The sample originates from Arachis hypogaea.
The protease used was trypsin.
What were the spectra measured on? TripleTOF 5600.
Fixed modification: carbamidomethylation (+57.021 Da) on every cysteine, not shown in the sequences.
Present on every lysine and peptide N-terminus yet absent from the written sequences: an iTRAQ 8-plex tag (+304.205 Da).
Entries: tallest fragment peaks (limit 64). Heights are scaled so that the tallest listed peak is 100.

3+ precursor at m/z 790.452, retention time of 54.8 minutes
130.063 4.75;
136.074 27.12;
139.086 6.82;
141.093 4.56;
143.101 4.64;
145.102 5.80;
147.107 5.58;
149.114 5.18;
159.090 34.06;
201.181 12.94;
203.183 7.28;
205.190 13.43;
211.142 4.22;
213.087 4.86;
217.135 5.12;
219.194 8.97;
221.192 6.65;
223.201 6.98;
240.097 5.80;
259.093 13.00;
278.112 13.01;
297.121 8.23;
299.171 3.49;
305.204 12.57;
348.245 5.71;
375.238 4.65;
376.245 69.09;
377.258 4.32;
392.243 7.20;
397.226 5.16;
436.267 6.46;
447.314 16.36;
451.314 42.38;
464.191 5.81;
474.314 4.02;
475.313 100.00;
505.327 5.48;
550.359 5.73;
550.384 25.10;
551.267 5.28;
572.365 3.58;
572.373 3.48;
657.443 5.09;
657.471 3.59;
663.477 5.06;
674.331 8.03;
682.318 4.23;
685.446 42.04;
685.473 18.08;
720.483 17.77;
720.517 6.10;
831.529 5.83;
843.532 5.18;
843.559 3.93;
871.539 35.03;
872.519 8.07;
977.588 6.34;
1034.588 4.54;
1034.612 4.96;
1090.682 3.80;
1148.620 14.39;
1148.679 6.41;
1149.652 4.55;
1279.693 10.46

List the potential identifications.
AVPLWYNMIEQGLVK (confidence 99%)

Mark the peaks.
136.07  Y immonium
159.09  W immonium
211.14  internal PL
278.11  internal YN
299.17  internal QGL
376.25  b1
447.31  a2
451.31  y1
464.19  internal WYN
475.31  b2
550.38  y2
572.37  b3
663.48  y3
685.45  b4
720.48  y4
831.53  y5-NH3
843.53  a5
871.54  b5
977.59  y6
1034.59  b6
1090.68  y7
1148.62  b7
1279.69  b8

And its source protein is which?
Aspartic proteinase (Ahy_B04g069480, A0A444ZCR5), residues 217 to 231; number of other genes with the same peptide: 1.

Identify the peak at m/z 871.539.
The signal at m/z 871.539 corresponds to b5, namely the first 5 residues (AVPLW), charge 1+.

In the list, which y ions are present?
y1, y2, y3, y4, y6 and y7.